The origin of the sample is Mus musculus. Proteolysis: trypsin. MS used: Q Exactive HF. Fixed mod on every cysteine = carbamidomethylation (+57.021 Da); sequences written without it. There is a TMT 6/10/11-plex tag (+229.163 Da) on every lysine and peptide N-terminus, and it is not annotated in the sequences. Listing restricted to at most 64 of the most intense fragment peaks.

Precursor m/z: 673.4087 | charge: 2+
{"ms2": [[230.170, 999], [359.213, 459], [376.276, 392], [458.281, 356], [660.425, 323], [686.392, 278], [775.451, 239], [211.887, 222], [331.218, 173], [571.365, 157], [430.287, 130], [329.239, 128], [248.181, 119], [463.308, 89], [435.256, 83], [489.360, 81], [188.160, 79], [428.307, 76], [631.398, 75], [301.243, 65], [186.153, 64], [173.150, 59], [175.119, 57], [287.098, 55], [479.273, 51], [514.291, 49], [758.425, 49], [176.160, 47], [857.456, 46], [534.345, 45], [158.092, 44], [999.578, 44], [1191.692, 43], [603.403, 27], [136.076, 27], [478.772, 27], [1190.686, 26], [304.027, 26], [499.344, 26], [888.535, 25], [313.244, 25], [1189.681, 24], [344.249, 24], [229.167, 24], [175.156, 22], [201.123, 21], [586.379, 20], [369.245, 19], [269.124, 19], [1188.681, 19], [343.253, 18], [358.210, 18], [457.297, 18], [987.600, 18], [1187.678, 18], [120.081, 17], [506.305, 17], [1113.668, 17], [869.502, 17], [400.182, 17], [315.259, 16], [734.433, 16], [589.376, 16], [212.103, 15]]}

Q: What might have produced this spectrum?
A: EVIN[Deamidated]GNIK
Reliability: 99%

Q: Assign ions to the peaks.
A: 230.170 intact tag, 287.098 int. N[Deamidated]GN, 331.218 a1, 359.213 b1, 376.276 y1, 400.182 int. IN[Deamidated]GN, 430.287 a2, 458.281 b2, 489.360 y2, 571.365 b3, 586.379 y3-NH3, 603.403 y3, 660.425 y4, 686.392 b4, 758.425 y5-NH3, 775.451 y5, 857.456 b6, 888.535 y6, 987.600 y7